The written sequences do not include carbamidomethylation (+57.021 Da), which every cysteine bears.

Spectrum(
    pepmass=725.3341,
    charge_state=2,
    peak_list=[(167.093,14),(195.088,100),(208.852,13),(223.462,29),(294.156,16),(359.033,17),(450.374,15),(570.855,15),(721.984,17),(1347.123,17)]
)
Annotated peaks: 195.088 -> b2 +GH, 294.156 -> b3 +V, 167.093 -> a2
ID: GHVMM(ox)AEAQQFGK (0.30) or GHVM(ox)MAEAQQFGK (0.30) or something unlisted (0.40)
These differ only in where the modification sits.
Observed mass: 1448.654 Da

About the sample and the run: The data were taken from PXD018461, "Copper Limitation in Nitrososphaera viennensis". The sample was taken from Nitrososphaera viennensis EN76. Conditions of this sample: strain: EN76; material: cells; treatment: copper limitation (TETA chelator); time: 13 days; extract: TRIzol protein extract. The enzyme used for digestion was trypsin. Source instrument: Q Exactive Plus. Charge deconvolution was applied to those fragments whose charge was readable.